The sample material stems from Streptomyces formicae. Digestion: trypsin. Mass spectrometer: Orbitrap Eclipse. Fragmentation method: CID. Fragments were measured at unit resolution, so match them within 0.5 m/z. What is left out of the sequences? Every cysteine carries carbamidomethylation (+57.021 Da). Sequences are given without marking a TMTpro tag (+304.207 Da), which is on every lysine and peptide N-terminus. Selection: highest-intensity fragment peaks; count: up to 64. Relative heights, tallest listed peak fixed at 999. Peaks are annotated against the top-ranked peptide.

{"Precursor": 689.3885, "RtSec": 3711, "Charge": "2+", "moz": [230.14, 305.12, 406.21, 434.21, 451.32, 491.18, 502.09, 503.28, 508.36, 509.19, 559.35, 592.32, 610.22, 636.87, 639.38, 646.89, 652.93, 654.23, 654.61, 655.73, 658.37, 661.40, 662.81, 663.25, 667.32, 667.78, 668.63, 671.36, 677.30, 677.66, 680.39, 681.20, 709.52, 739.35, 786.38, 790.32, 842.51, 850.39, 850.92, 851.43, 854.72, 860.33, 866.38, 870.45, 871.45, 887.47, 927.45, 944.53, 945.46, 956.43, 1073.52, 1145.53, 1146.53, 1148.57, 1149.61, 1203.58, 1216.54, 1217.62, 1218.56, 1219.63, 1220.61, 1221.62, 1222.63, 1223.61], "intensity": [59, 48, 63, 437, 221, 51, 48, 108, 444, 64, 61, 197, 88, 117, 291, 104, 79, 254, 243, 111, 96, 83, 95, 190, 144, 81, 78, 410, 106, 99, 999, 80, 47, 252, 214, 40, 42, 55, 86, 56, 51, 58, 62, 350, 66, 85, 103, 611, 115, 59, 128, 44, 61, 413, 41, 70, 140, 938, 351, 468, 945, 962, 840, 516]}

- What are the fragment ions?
  451.32 y1 +K
508.36 y2 +G
639.38 y3 +M
786.38 y4 +F
887.47 y5 +T
944.53 y6 +G
434.21 b1 +E
491.18 b2 +G
592.32 b3 +T
739.35 b4 +F
870.45 b5 +M
927.45 b6 +G
406.21 a1
842.51 a5
680.39 parent-18^2
509.19 y2 iso1
871.45 b5 iso1
945.46 y6 iso1

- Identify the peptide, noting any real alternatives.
  1) EGTFMGK (confident, 99%)

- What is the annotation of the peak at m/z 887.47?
  Peak m/z 887.47 -> y5: the last 5 residues (TFMGK), charge 1+.

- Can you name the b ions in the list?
  b1, b2, b3, b4, b5 and b6.

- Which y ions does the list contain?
  y1, y2, y3, y4, y5 and y6.